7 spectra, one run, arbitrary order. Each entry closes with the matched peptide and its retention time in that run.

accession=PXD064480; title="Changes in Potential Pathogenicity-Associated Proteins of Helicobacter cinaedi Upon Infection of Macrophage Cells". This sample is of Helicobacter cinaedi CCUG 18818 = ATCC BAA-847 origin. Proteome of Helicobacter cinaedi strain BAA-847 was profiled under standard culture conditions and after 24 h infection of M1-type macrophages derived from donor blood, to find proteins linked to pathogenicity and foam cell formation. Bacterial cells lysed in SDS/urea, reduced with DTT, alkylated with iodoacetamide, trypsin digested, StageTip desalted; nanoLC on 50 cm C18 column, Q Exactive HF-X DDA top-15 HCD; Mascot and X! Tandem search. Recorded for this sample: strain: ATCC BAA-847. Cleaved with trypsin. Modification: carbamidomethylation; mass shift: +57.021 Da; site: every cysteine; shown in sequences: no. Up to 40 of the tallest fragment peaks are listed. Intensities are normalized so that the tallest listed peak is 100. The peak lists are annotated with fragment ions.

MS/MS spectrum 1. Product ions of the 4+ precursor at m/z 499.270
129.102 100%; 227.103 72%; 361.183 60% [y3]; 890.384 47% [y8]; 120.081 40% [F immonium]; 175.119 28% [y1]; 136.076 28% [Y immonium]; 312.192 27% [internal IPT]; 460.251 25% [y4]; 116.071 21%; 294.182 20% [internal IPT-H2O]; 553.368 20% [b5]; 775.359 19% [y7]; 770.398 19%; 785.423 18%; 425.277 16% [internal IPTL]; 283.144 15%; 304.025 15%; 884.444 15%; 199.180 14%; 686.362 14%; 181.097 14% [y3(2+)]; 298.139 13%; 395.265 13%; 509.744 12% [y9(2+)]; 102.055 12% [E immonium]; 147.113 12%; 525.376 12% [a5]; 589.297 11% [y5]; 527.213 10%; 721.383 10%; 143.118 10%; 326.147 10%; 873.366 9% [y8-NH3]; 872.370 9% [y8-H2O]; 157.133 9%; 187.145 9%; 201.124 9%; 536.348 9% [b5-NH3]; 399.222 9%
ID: KIPTLIFYKN(deam)GEEVGER [very strong]
Elution time: 84.5 minutes

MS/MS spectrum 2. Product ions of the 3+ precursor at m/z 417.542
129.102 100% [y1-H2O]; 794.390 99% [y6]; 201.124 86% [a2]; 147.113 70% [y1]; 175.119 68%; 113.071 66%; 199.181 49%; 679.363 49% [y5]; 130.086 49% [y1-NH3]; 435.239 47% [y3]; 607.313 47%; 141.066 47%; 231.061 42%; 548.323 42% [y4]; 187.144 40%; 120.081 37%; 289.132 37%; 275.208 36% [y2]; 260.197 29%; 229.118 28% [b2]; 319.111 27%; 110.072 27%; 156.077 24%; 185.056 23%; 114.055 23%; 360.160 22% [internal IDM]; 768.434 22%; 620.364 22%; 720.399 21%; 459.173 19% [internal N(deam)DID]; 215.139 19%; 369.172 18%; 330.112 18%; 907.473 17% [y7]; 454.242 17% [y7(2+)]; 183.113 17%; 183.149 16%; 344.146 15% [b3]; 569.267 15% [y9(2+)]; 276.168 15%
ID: LN(deam)DIDMLCKK [very strong]
Elution time: 62.2 minutes

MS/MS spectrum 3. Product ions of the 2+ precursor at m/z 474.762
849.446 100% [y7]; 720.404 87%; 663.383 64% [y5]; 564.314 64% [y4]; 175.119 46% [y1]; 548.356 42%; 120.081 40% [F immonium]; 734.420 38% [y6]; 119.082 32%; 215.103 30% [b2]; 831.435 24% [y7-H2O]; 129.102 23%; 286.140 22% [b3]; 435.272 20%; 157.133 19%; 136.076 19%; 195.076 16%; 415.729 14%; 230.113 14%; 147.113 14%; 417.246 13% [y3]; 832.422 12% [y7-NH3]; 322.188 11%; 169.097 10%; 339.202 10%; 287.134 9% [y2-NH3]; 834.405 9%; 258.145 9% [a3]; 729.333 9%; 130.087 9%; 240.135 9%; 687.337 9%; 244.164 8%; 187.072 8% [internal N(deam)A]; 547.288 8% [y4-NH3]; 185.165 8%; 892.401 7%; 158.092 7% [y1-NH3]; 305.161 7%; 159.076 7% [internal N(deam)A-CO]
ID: VN(deam)AVFIER [very strong]
Elution time: 66.4 minutes

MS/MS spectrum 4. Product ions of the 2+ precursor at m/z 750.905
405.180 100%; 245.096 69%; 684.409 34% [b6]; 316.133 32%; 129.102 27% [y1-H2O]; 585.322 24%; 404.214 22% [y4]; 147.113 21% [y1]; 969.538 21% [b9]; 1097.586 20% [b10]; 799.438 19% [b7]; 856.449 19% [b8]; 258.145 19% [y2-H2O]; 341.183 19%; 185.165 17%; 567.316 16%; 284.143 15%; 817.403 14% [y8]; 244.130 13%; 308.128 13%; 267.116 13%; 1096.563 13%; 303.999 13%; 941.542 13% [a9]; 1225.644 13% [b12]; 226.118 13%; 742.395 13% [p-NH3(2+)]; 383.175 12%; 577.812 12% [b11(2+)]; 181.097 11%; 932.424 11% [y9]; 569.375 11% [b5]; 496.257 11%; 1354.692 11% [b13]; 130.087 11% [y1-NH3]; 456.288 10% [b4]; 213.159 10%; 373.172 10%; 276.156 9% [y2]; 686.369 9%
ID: RVVTLN(deam)DGIQGAEK [very strong]
Elution time: 53.3 minutes

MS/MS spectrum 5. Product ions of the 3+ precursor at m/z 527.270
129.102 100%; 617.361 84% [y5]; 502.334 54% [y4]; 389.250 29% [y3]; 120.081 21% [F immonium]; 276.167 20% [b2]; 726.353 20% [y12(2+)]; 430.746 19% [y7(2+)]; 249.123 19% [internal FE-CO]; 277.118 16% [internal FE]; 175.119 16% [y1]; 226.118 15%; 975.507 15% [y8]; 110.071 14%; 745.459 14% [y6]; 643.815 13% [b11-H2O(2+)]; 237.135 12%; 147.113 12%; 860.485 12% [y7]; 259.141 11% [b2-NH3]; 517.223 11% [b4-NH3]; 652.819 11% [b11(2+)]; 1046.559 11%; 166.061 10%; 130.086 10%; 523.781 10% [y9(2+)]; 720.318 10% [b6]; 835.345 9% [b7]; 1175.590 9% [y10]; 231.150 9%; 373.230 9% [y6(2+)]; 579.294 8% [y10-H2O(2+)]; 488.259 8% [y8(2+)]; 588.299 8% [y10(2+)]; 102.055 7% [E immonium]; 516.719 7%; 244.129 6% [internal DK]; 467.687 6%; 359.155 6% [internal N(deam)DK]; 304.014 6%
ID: KFEEAN(deam)DKDLITR [very strong]
Elution time: 47.3 minutes

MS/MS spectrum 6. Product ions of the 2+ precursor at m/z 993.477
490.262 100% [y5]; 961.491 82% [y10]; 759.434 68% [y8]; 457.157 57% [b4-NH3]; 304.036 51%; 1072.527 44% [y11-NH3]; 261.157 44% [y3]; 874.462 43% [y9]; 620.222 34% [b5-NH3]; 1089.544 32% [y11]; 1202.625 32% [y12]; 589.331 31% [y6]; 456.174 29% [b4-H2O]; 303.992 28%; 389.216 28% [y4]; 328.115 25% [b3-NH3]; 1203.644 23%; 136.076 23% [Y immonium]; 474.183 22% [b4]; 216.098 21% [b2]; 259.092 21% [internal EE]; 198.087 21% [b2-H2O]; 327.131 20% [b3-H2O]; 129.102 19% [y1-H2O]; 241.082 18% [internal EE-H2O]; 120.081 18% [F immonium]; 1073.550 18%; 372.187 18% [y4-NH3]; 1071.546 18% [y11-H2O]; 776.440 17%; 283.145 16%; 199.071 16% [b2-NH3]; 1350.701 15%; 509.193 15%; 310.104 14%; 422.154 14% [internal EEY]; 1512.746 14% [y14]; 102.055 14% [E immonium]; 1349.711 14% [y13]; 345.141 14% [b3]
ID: QSEEYFLQSN(deam)GIVTQGGK [very strong]
Elution time: 90.4 minutes

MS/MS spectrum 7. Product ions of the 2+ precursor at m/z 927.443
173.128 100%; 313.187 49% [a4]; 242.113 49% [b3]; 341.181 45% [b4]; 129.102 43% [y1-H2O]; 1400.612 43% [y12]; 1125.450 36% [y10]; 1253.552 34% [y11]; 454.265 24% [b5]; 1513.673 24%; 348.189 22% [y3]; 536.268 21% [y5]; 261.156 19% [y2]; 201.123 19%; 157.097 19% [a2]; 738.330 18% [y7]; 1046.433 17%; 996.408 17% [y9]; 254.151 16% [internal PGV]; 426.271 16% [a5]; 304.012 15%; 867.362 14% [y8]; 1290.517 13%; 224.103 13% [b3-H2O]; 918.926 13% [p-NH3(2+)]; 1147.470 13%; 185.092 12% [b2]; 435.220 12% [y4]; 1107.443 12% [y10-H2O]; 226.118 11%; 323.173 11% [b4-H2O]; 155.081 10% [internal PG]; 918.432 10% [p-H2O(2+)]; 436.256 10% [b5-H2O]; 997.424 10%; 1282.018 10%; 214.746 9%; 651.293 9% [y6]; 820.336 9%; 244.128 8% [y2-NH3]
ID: SPGVIFKEEESN(deam)TSSNK [very strong]
Elution time: 50.7 minutes